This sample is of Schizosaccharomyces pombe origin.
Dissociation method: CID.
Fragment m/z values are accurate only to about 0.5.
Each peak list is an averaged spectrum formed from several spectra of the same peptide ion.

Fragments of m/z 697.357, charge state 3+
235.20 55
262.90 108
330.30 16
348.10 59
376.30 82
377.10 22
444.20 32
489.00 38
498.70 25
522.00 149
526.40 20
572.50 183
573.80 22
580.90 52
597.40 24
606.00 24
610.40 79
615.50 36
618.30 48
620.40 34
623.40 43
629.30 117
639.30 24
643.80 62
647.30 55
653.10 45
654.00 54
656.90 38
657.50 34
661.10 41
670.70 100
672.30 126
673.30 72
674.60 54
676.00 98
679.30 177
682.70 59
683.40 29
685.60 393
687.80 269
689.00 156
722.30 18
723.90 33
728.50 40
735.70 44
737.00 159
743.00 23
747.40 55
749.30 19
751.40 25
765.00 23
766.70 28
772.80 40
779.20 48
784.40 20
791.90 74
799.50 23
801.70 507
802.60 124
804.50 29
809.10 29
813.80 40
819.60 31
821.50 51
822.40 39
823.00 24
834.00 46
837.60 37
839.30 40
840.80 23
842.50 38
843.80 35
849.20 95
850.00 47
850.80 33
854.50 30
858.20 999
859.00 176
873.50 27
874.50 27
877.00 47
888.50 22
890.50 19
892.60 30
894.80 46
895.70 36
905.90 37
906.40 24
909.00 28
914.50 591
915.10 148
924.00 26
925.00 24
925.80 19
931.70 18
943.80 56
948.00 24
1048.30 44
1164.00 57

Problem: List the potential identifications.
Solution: DFIIEESLTNFSHLPTAR [confident]

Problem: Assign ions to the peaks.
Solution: 262.90 (b2), 376.30 (b3), 377.10 (b3 iso1), 444.20 (y4), 522.00 (y9++), 572.50 (y10++ or y15+++), 618.30 (b5), 629.30 (y11++), 672.30 (y12++), 737.00 (y13++), 747.40 (b6), 801.70 (y14++), 849.20 (y15-H2O++), 858.20 (y15++), 914.50 (y16++)